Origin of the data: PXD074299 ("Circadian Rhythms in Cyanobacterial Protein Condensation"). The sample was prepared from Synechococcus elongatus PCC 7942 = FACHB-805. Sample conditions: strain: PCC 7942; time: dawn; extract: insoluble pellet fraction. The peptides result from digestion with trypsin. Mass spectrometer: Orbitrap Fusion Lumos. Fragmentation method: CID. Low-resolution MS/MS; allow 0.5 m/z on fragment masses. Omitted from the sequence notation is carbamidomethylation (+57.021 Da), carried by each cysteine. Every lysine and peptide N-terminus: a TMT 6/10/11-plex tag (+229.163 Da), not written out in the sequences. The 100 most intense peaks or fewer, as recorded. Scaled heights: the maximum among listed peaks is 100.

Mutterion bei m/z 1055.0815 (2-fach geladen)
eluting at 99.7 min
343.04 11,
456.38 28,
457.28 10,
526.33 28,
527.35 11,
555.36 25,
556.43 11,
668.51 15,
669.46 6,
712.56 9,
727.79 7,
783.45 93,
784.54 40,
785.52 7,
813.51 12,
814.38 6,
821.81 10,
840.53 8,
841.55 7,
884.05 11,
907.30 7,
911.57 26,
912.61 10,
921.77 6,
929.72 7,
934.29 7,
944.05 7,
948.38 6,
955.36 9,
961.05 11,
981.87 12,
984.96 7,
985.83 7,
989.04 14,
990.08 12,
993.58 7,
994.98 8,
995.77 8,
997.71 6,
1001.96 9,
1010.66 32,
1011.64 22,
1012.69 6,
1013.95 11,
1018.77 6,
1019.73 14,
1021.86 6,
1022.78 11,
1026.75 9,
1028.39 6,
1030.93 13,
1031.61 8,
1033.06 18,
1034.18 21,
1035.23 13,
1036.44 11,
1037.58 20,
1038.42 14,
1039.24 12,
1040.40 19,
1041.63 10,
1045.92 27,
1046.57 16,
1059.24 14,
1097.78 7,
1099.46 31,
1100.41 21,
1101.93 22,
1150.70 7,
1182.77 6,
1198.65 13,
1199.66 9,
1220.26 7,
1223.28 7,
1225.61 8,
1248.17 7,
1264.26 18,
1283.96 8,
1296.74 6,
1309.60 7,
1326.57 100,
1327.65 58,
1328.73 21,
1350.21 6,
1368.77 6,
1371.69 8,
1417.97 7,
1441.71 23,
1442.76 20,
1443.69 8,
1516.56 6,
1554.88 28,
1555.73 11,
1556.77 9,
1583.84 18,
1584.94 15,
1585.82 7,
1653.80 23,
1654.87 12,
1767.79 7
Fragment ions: 526.33: y_4 | 813.51: y_7 | 1099.46: y_10 | 1198.65: y_11 | 1326.57: y_13 | 1441.71: y_14 | 1554.88: y_15 | 1653.80: y_16 | 884.05: y_17++ | 456.38: b_2 | 555.36: b_3 | 668.51: b_4 | 783.45: b_5 | 840.53: b_6 | 911.57: b_7 | 1010.66: b_8 | 1097.78: b_9 | 1225.61: b_10 | 1296.74: b_11 | 1583.84: b_14 | 1309.60: y_13-NH3 | 993.58: b_8-NH3 | 1045.92: p-H2O++ | 457.28: b_2 isotope | 556.43: b_3 isotope | 669.46: b_4 isotope | 784.54: b_5 isotope | 814.38: y_7 isotope | 912.61: b_7 isotope | 1011.64: b_8 isotope | 1100.41: y_10 isotope | 1199.66: y_11 isotope | 1327.65: y_13 isotope | 1442.76: y_14 isotope | 1555.73: y_15 isotope | 1584.94: b_14 isotope | 1654.87: y_16 isotope
Suggested sequence: LLVLN(deam)GAVSQATADFFGR (99%)
Share of listed intensity explained: 57% | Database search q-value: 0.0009 | Precursor neutral mass: 2108.148 Da